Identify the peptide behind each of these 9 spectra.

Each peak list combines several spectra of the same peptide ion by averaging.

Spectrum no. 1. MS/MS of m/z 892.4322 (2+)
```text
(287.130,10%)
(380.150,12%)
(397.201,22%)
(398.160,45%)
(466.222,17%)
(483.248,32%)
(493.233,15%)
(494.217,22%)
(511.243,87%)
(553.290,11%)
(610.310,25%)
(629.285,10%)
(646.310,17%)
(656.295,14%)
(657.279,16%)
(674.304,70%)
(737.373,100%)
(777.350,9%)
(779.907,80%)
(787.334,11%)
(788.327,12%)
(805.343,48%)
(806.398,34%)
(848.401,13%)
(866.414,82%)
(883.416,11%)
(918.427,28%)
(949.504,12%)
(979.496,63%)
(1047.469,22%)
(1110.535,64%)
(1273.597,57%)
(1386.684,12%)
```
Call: DGPQLYMIEPSGVSYK
How sure: 0.99
Explained intensity: 85%
Fragment annotation:
ion	m/z
b4-H2O	380.150
y3	397.201
b4	398.160
a5	483.248
b5-H2O	493.233
b5-NH3	494.217
b5	511.243
y5	553.290
a6	646.310
b6-H2O	656.295
b6-NH3	657.279
b6	674.304
y7	737.373
a7	777.350
b7-H2O	787.334
b7	805.343
y14++	806.398
y8-H2O	848.401
y8	866.414
precursor-H2O++	883.416
b8	918.427
y9	979.496
b9	1047.469
y10	1110.535
y11	1273.597
y12	1386.684

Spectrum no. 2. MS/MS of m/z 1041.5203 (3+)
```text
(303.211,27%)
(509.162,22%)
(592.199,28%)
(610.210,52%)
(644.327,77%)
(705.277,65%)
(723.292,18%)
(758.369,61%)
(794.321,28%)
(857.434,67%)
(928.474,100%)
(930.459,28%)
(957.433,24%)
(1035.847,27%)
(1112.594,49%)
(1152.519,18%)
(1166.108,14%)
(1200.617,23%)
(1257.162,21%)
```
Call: DDFMTIATTRPETIFGDVAIAVNPEDKR
How sure: 0.90
Explained intensity: 88%
Fragment annotation:
ion	m/z
y2	303.211
b4	509.162
b5-H2O	592.199
b5	610.210
y5	644.327
b6-H2O	705.277
b6	723.292
y6	758.369
b7	794.321
y7	857.434
y8	928.474
y10	1112.594
b10	1152.519
y22++	1200.617
y23++	1257.162

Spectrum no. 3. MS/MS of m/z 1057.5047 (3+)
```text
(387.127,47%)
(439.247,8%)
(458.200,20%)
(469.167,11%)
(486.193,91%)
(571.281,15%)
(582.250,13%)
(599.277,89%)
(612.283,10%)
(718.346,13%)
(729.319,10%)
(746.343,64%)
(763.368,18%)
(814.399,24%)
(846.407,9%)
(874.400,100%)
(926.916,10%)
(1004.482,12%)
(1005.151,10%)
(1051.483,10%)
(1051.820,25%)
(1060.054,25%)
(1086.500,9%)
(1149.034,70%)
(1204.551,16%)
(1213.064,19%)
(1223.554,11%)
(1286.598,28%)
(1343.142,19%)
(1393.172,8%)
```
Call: C[Carbamidomethyl]PEVLFQPSFIGMEAAGIHETTYNSIMK
How sure: 0.90
Explained intensity: 84%
Fragment annotation:
ion	m/z
b3	387.127
int PEVL	439.247
a4	458.200
b4	486.193
a5	571.281
b5	599.277
y10++	612.283
a6	718.346
b6	746.343
a7	846.407
b7	874.400
y17++	926.916
precursor-H2O+++	1051.483
precursor-NH3+++	1051.820
y9	1086.500
y21++	1149.034
y22-NH3++	1204.551
y22++	1213.064
y10	1223.554
y23++	1286.598
y24++	1343.142

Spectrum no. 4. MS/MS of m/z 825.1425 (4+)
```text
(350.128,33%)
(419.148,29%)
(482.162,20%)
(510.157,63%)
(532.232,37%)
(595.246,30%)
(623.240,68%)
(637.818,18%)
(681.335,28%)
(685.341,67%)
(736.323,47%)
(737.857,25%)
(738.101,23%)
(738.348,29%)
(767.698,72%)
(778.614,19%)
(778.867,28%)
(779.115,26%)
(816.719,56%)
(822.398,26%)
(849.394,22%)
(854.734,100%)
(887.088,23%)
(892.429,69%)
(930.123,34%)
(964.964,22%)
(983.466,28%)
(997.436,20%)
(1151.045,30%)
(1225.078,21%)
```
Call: DAYC[Carbamidomethyl]LLNFGDSITTDHISPAGNIHPDSPAAK
How sure: 0.90
Explained intensity: 88%
Fragment annotation:
ion	m/z
b3	350.128
a4	482.162
b4	510.157
a5	595.246
b5	623.240
y13++	637.818
y14++	681.335
y7	685.341
b6	736.323
y28++++	737.857
y28++++ 13C	738.101
y28++++ 13C2	738.348
y23+++	767.698
y29++++	778.614
y29++++ 13C	778.867
y29++++ 13C2	779.115
y24+++	816.719
y8	822.398
y25+++	854.734
y26+++	892.429
y27+++	930.123
y19++	964.964
y28+++	983.466
b8	997.436
y23++	1151.045

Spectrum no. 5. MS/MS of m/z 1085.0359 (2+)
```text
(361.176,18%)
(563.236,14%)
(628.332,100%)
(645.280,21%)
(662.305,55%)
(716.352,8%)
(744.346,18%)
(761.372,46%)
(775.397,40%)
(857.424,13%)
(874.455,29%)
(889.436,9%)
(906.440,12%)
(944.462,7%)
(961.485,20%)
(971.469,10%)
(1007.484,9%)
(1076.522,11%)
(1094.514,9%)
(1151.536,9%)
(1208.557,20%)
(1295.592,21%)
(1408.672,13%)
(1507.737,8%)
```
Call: DLYGNVVLSGGSTMFPGIADR
How sure: 0.99
Explained intensity: 94%
Fragment annotation:
ion	m/z
y3	361.176
b5	563.236
y6	628.332
b6-NH3	645.280
b6	662.305
b7-NH3	744.346
b7	761.372
y7	775.397
b8-NH3	857.424
b8	874.455
y18++	889.436
y8	906.440
b9-NH3	944.462
b9	961.485
y9	1007.484
y10	1094.514
y11	1151.536
y12	1208.557
y13	1295.592
y14	1408.672
y15	1507.737

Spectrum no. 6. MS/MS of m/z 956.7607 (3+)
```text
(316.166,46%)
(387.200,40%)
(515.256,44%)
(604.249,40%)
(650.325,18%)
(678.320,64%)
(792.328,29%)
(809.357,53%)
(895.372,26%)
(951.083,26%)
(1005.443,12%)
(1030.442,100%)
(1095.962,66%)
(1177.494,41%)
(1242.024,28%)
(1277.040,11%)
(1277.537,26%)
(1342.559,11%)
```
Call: AIMAQYMPLDNQGEVPNHTHDEDRS
How sure: 0.90
Explained intensity: 92%
Fragment annotation:
ion	m/z
b3	316.166
b4	387.200
b5	515.256
y10++	604.249
a6	650.325
b6	678.320
b7-NH3	792.328
b7	809.357
y23+++	895.372
b18++	1005.443
y18++	1030.442
y19++	1095.962
y20++	1177.494
y22++	1277.040
y22++ 13C	1277.537
y23++	1342.559

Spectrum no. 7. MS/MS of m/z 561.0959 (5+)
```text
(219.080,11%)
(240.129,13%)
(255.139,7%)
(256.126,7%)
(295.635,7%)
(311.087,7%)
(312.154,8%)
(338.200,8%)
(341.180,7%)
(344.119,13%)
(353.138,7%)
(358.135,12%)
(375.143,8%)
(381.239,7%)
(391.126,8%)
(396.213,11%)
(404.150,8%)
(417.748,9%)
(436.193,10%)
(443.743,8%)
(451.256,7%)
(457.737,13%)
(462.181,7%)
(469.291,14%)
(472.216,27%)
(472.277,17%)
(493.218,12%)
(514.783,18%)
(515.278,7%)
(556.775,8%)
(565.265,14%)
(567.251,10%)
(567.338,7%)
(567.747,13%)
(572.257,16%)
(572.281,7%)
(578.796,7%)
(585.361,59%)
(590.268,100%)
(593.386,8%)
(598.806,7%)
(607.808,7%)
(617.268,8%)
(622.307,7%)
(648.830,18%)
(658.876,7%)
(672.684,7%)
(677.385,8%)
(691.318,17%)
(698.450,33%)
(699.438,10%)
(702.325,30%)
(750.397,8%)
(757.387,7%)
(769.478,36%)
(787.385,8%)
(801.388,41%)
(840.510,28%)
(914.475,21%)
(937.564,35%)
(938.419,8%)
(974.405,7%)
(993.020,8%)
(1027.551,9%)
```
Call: ALNEHHVLLEGTLLKPN[Deamidated]MVTPGSDSK
How sure: 0.90
Explained intensity: 43%
Fragment annotation:
ion	m/z
int TPG	256.126
y6++	295.635
int KPN[Deamidated]	341.180
int PN[Deamidated]M	344.119
y4	436.193
b8++	457.737
int KPN[Deamidated]M	472.216
y5	493.218
b5	565.265
y11++	567.251
y11++ 13C	567.747
y6-H2O	572.257
b10++	578.796
y6	590.268
b11-NH3++	598.806
b12-H2O++	648.830
y7	691.318
b6	702.325
b7	801.388
b8	914.475
b9	1027.551

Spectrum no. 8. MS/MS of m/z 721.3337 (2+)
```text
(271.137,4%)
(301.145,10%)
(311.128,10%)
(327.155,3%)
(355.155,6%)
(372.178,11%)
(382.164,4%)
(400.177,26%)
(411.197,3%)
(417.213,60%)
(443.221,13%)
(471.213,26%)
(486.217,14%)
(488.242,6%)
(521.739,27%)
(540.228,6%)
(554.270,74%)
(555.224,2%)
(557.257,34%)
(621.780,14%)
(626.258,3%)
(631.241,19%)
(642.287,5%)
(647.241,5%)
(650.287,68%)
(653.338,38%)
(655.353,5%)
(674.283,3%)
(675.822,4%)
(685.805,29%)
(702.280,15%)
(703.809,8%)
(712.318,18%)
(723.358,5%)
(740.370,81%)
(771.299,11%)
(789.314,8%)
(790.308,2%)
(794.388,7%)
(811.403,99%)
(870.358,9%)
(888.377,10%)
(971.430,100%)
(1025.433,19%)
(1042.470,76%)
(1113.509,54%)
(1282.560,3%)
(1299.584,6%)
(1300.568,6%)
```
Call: AAGEAAC[Carbamidomethyl]ASVHGANR
How sure: 0.99
Explained intensity: 92%
Fragment annotation:
ion	m/z
b4-H2O	311.128
a5	372.178
b5-H2O	382.164
b5	400.177
y4	417.213
a6	443.221
b6	471.213
y9++	486.217
y10++	521.739
y5	554.270
y11++	557.257
y12++	621.780
b7	631.241
y13++	650.287
y6	653.338
a8	674.283
y14++	685.805
b8	702.280
precursor-H2O++	712.318
y7	740.370
b9-H2O	771.299
b9	789.314
b9 13C	790.308
y8-NH3	794.388
y8	811.403
b10-H2O	870.358
b10	888.377
y9	971.430
b11	1025.433
y10	1042.470
y11	1113.509

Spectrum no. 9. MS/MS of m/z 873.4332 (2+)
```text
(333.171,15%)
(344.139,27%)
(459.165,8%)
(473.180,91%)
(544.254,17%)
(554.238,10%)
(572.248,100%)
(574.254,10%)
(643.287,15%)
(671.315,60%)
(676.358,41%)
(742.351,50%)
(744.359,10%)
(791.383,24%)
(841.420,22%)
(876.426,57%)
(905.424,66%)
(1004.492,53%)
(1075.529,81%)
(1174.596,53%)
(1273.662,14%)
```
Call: DDIEVVAVNDPFVDAK
How sure: 0.99
Explained intensity: 88%
Fragment annotation:
ion	m/z
y3	333.171
b3	344.139
b4	473.180
a5	544.254
b5-H2O	554.238
b5	572.248
b6	671.315
y6	676.358
b7	742.351
y7	791.383
b8	841.420
y8	905.424
y9	1004.492
y10	1075.529
y11	1174.596
y12	1273.662

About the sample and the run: Taxon: Zea mays. Fragmented by CID.